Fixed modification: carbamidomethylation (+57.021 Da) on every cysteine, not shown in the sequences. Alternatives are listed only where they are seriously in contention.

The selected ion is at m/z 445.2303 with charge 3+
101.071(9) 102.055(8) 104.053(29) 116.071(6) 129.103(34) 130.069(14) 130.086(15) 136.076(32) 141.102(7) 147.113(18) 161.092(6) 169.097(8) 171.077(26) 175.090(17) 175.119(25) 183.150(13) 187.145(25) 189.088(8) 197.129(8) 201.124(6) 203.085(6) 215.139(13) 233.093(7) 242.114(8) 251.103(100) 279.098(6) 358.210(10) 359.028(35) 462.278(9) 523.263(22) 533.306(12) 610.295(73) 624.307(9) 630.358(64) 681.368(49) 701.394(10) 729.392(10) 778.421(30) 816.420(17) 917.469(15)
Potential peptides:
1. MATLTSGGEKPNK, probability 0.99
Modified residues: none
Molecular formula: C55H96N16O20S
Mass error: -1.3 ppm
Explained intensity: 22%
Backbone bonds with an ion: 6 of 12
Protein match: G patch domain-containing protein 4 (GPATCH4, Q5T3I0)
Position in protein: 112-124
Protein's organism: Homo sapiens
Stretches of unproven order: M1-A2, T3-L4, G7-K10, P11-N12
Ion assignments: {"129.103": "y1-H2O", "104.053": "M immonium", "147.113": "y1", "175.090": "a2", "816.420": "y8", "917.469": "y9", "130.086": "y1-NH3", "729.392": "y7", "358.210": "y3", "102.055": "E immonium", "203.085": "b2"}

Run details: In terms of species, the sample is from Homo sapiens. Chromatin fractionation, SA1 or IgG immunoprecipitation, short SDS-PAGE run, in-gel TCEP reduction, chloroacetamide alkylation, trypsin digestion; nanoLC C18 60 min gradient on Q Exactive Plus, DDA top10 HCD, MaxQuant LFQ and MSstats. Proteins were cut into peptides with trypsin. Peaks come from MaxQuant's processed lists, in which most multiply charged fragments are given as 1+.